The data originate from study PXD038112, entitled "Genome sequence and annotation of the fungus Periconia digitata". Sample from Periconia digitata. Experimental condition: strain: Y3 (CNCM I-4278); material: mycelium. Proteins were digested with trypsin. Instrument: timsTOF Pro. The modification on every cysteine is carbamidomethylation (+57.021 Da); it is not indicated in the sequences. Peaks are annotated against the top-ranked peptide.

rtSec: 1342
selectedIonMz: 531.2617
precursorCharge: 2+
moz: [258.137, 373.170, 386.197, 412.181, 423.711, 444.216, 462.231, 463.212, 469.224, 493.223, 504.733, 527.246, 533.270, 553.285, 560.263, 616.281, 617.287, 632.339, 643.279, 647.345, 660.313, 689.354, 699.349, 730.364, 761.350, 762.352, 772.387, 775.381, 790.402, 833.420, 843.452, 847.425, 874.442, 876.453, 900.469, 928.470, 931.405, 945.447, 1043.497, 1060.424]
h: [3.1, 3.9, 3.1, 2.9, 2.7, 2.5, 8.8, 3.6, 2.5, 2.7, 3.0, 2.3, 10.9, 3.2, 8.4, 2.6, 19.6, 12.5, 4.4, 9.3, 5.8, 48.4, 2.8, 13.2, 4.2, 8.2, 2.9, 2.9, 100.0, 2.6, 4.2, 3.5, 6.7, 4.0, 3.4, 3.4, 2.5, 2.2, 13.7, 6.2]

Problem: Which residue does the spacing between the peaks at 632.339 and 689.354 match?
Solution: The interval measures 57.015 and matches glycine (G), residue mass 57.021.

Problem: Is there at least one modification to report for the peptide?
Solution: No, nothing to report.

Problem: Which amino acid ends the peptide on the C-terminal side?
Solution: K, lysine.

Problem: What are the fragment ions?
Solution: y3 +WEK (462.231), y4 +A (533.270), y5 +V (632.339), y6 +G (689.354), y7 +T (790.402), b4 (373.170), y3-H2O (444.216), y7-H2O (772.387), y9-H2O (928.470), b5-H2O (412.181)

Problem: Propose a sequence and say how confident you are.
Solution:
1. DGVTGVAWEK: confident, 99%

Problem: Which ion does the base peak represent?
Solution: Ion: y7. m/z: 790.402. Corresponds to the last 7 residues (TGVAWEK), charge 1+.

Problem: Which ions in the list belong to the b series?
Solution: b4.

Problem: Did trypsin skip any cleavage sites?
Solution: None present.